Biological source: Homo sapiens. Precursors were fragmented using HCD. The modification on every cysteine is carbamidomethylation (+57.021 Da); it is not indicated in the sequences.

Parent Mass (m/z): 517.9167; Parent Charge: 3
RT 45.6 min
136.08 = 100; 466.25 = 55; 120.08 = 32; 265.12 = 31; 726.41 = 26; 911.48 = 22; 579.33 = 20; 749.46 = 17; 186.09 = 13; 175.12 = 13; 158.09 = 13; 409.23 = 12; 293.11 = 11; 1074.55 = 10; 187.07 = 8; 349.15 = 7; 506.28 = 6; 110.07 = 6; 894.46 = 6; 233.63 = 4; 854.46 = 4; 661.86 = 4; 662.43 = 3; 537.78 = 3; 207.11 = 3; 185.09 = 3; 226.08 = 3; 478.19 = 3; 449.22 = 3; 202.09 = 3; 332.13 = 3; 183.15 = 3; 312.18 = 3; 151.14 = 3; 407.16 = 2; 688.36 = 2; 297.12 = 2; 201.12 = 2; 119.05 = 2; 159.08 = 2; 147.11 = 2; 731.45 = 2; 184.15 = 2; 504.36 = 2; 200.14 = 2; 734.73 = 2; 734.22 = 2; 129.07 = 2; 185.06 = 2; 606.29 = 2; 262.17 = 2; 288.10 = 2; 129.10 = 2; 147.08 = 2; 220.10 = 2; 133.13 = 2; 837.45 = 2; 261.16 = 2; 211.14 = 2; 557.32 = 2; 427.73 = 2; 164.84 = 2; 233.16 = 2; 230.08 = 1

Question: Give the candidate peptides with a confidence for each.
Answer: YENAYGQFIGPHR - 99%

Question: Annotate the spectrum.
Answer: 175.12 y(1) | 312.18 y(2) | 409.23 y(3) | 466.25 y(4) | 233.63 y(4)^2+ | 579.33 y(5) | 726.41 y(6) | 854.46 y(7) | 427.73 y(7)^2+ | 911.48 y(8) | 1074.55 y(9) | 537.78 y(9)^2+ | 293.11 b(2) | 407.16 b(3) | 478.19 b(4) | 158.09 y(1)-NH3 | 449.22 y(4)-NH3 | 837.45 y(7)-NH3 | 894.46 y(8)-NH3 | 265.12 a(2) | 186.09 int. NA | 233.16 int. FI-CO | 261.16 int. FI | 349.15 int. NAY | 110.07 Imm-H | 120.08 Imm-F | 136.08 Imm-Y

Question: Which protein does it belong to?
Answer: Thioredoxin reductase 1, cytoplasmic (TXNRD1, Q16881), residues 277 to 289.

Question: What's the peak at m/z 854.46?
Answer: The ion y(7) accounts for m/z 854.46: the last 7 residues (QFIGPHR), charge 1+.

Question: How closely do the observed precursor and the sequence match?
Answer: From the calculated m/z, 517.9162, an error of +1.1 ppm follows.